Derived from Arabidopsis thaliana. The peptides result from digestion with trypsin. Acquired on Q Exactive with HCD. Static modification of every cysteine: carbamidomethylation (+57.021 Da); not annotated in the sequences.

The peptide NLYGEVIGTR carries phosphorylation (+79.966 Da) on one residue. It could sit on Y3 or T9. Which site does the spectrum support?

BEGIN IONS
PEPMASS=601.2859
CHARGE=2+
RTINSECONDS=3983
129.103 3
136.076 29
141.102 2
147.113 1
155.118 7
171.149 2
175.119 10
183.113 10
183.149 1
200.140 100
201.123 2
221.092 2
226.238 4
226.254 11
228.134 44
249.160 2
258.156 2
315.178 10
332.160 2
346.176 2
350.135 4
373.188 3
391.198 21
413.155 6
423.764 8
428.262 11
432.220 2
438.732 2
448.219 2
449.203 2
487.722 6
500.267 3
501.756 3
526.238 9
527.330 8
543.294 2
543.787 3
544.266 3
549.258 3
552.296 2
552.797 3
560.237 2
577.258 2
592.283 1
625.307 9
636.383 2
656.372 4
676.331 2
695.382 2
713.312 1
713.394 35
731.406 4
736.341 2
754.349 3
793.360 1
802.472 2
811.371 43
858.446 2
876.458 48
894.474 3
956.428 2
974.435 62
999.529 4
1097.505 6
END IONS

The modification lies on T9, hence NLYGEVIGT[Phospho]R. Evidence: b(3) at 391.198, y(5) at 625.307 and y(7) at 811.371. Fits T9. Does not fit Y3.

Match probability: 0.99
Explained peaks: 136.076 -> Y immonium | 175.119 -> y(1) | 200.140 -> a(2) | 221.092 -> internal-YG | 228.134 -> b(2) | 258.156 -> y(2)-98 | 315.178 -> y(3)-98 | 350.135 -> internal-YGE | 373.188 -> b(3)-18 | 391.198 -> b(3) | 413.155 -> y(3) | 428.262 -> y(4)-98 | 438.732 -> y(8)-98^2 | 448.219 -> b(4) | 449.203 -> internal-YGEV | 487.722 -> y(8)^2 | 526.238 -> y(4) | 527.330 -> y(5)-98 | 544.266 -> y(9)^2 | 552.296 -> precursor-98^2 | 560.237 -> b(5)-17 | 577.258 -> b(5) | 592.283 -> precursor-18^2 | 625.307 -> y(5) | 656.372 -> y(6)-98 | 676.331 -> b(6) | 713.394 -> y(7)-98 | 736.341 -> y(6)-18 | 754.349 -> y(6) | 793.360 -> y(7)-18 | 811.371 -> y(7) | 876.458 -> y(8)-98 | 956.428 -> y(8)-18 | 974.435 -> y(8)